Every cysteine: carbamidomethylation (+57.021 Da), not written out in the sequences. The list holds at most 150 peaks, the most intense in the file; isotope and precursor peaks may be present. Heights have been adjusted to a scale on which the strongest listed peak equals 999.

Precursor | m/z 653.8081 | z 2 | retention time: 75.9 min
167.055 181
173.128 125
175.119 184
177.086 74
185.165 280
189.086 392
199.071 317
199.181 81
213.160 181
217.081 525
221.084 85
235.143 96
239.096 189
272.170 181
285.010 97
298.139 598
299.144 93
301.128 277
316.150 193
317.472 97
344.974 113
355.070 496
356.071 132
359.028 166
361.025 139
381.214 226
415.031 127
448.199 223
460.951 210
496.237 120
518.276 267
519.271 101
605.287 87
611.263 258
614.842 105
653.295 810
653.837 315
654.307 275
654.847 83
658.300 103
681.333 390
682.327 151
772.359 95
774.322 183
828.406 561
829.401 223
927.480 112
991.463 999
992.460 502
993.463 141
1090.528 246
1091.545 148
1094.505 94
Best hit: DTVYFYHYAK - 99%
Modifications: none
Share of listed intensity explained: 51%
Cleavages seen: 6 of 9
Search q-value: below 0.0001
Organism: Aquifex aeolicus
Neutral mass: 1305.602 Da
Ion assignments: 381.214 y3 | 518.276 y4 | 681.333 y5 | 828.406 y6 | 991.463 y7 | 496.237 y7²⁺ | 1090.528 y8 | 217.081 b2 | 316.150 b3 | 199.071 b2-H2O | 298.139 b3-H2O | 189.086 a2 | 301.128 YH internal | 448.199 FYH internal | 611.263 YFYH internal | 299.144 b3-H2O M+1 | 992.460 y7 M+1 | 993.463 y7 M+2

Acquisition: In terms of species, the sample is from Aquifex aeolicus. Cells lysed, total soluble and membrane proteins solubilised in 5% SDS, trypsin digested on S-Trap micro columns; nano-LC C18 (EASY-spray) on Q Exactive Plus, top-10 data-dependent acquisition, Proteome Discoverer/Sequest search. Conditions of this sample: strain: VF5; material: cells; medium: SME mineral medium with thiosulfate under H2/CO2; time: late exponential phase; extract: total protein extract (5% SDS), S-Trap digestion. Proteins were proteolysed with trypsin. Fragmentation used: HCD.